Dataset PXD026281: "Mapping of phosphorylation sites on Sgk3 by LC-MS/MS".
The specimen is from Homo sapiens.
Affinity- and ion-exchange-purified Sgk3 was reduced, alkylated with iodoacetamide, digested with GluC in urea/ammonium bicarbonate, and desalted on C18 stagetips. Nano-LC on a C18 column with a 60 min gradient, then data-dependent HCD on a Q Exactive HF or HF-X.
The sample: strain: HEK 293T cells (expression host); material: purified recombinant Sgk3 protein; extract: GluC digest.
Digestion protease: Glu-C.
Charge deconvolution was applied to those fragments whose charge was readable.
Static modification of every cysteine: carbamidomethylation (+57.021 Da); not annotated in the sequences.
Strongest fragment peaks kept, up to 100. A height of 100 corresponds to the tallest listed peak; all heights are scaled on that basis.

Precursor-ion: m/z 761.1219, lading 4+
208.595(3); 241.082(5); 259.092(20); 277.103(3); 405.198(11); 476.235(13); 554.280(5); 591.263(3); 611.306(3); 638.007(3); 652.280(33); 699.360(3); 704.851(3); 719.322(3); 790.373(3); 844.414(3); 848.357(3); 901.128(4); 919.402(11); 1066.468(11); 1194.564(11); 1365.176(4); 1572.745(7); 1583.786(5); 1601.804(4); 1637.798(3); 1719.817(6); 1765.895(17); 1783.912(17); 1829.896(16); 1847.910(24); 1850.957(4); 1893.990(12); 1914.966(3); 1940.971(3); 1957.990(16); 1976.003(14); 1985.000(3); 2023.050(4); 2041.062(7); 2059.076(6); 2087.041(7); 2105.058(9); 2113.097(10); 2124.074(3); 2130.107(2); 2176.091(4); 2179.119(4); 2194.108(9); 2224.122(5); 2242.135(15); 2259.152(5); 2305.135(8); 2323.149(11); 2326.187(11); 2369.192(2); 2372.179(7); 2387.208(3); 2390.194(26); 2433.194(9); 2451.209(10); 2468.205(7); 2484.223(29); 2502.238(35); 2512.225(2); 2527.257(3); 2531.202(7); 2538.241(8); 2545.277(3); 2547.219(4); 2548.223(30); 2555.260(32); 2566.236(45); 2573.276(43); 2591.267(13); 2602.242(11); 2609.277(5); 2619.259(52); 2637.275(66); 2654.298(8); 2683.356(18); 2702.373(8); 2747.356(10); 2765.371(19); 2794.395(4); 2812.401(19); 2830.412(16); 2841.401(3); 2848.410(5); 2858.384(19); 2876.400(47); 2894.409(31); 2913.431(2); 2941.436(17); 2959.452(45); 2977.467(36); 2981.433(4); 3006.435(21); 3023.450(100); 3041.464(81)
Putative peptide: HNERDRRIYANM[Oxidation]FKKFAEQDAKEE (confidence 99%)
PTMs: oxidation on M12
Molecular formula: C130H201N41O42S
Monoisotopic mass: 3040.4574 Da
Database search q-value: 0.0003
Protein: Peptidyl-prolyl cis-trans isomerase FKBP5 (FKBP5, Q13451)
Species: Homo sapiens
Order taken from the database: H1-D5, R6-M12
Fragment matches: y2-H2O 259.092, y2 277.103, y3 405.198, y4 476.235, y5 591.263, b5 652.280, b11-NH3 2+ 704.851, y6 719.322, b6-H2O 790.373, y7 848.357, y8 919.402, y9 1066.468, y10 1194.564, b12 1572.745, b13 1719.817, b14-CH4SO 1783.912, b14-H2O 1829.896, b14 1847.910, b15-H2O 1957.990, b15 1976.003, b16-CH4SO 2059.076, b16-H2O 2105.058, b17-CH4SO 2130.107, b17-H2O 2176.091, b17 2194.108, b18-CH4SO 2259.152, b18-H2O 2305.135, b18 2323.149, y19-CH4SO 2326.187, y19-H2O 2372.179, b19-CH4SO 2387.208, y19 2390.194, b19-H2O 2433.194, b19 2451.209, b20-CH4SO 2502.238, a20 2538.241, b20-H2O 2548.223, b20 2566.236, b21-CH4SO 2573.276, a21 2609.277, b21-H2O 2619.259, b21 2637.275, b22-H2O 2747.356, b22 2765.371, b23-CH4SO 2830.412, b23-H2O 2876.400, b23 2894.409, precursor 3041.464